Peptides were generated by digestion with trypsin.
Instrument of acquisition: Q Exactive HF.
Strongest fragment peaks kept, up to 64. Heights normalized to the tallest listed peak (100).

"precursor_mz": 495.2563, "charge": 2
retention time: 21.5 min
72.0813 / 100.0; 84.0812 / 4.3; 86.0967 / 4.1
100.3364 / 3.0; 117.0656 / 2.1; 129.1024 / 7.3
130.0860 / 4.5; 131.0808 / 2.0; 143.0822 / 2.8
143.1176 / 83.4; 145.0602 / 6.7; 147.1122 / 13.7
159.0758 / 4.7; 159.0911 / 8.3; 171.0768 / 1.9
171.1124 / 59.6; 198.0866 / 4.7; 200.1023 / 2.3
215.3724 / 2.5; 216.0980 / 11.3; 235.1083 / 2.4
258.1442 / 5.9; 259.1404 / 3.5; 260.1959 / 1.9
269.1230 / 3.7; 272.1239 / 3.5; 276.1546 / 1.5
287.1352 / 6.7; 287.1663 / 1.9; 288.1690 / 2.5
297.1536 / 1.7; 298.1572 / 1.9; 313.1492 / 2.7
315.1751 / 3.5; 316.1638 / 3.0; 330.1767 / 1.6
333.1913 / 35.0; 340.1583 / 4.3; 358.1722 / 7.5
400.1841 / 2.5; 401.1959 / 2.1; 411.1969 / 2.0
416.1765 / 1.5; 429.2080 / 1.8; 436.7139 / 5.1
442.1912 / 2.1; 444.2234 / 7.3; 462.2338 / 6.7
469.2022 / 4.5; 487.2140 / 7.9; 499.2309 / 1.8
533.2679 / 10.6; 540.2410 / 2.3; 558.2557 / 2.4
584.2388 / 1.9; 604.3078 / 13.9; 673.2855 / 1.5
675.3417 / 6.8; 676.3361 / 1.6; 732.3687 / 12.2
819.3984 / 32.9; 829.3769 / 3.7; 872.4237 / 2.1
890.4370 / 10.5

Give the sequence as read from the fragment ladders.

For the precursor at m/z 495.2563 in charge state 2+, the neutral mass is 988.498 Da.

The y series goes from the C-terminus, and its starting value is water plus a proton (19.018):
y1 147.1122: +128.0944 = K
y2 333.1913: +186.0791 = W
y3 462.2338: +129.0425 = E
y4 533.2679: +71.0341 = A
y5 604.3078: +71.0399 = A
y6 675.3417: +71.0339 = A
y7 732.3687: +57.0270 = G
y8 819.3984: +87.0297 = S
y9 890.4370: +71.0386 = A
How far from the last y ion to MH+? 99.07 = V

b ladder (N-terminus first), start = proton (1.007):
b2 171.1124: +170.1051 = possibly A + V, or G + L/I (order not shown)
b3 258.1442: +87.0318 = S

The peptide in the match is VASGAAAEWK, at 988.498 Da by calculation.

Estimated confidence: 0.99
Peak identities: Imm-V 72.0813, Imm-K-NH3 84.0812, SG-CO internal 117.0656, y1-H2O 129.1024, y1-NH3 130.0860, AS-CO internal 131.0808, AA internal 143.0822, a2 143.1176, SG internal 145.0602, y1 147.1122, AS internal 159.0758, Imm-W 159.0911, b2 171.1124, ASG-H2O internal 198.0866, GAA internal 200.1023, ASG internal 216.0980, b3 258.1442, AAE internal 272.1239, ASGA internal 287.1352, b4-H2O 297.1536, y2-NH3 316.1638, y2 333.1913, y7-NH3 2+ 358.1722, y8-H2O 2+ 401.1959, y9-H2O 2+ 436.7139, y3-H2O 444.2234, y3 462.2338, y4 533.2679, y5 604.3078, y6 675.3417, y7 732.3687, y8 819.3984, y9-H2O 872.4237, y9 890.4370